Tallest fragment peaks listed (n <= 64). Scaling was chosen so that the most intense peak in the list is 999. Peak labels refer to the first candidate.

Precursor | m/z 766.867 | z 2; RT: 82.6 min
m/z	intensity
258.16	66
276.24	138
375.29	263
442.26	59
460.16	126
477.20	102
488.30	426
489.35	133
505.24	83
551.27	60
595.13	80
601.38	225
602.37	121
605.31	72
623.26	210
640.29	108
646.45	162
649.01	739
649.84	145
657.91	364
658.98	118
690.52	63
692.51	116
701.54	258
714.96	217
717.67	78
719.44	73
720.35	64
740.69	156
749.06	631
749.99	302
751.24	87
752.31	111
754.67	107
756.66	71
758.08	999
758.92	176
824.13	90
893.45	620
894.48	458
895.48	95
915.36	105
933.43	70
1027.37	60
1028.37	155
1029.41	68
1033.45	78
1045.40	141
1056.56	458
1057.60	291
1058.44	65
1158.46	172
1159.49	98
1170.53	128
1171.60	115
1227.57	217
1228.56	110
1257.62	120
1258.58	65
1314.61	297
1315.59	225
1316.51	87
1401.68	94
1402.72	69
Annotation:
276.24  y2 +EK
375.29  y3 +V
488.30  y4 +I
601.38  y5 +I
893.45  y7 +EY
1056.56  y8 +Y
1170.53  y9 +N
1227.57  y10 +G
1314.61  y11 +S
657.91  y11++
1401.68  y12 +S
701.54  y12++
477.20  b5
640.29  b6 +Y
1045.40  b9 +EYI
1158.46  b10 +I
1257.62  b11 +V
258.16  y2-H2O
605.31  y10-H2O++
649.01  y11-H2O++
692.51  y12-H2O++
460.16  b5-NH3
623.26  b6-NH3
751.24  b7-H2O
752.31  b7-NH3
915.36  b8-NH3
1027.37  b9-H2O
1028.37  b9-NH3
758.08  prec-H2O++
489.35  y4 isotope
894.48  y7 isotope
1029.41  b9-NH3 isotope
1057.60  y8 isotope
1159.49  b10 isotope
1171.60  y9 isotope
1228.56  y10 isotope
1258.58  b11 isotope
1315.59  y11 isotope
1402.72  y12 isotope
Proposed peptide: MSSGNYEYIIVEK (almost certain)
PTMs: none; Elemental formula: C68H105N15O23S; Calculated mass: 1531.7228 Da; Matched intensity: 73%; Backbone bonds with an ion: 10 of 12; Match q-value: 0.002; Species: Magallana gigas; Neutral mass: 1531.719 Da; Residues whose order the peaks leave open: E7-Y8, E12-K13

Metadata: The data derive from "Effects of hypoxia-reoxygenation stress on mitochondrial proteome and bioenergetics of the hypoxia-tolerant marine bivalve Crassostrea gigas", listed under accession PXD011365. Biological source: Magallana gigas. Recorded for this sample: material: gill mitochondria; extract: phosphoprotein-enriched mitochondrial proteins. The enzyme used for digestion was trypsin. The method of fragmentation was CID. Low-resolution MS/MS; allow 0.5 m/z on fragment masses.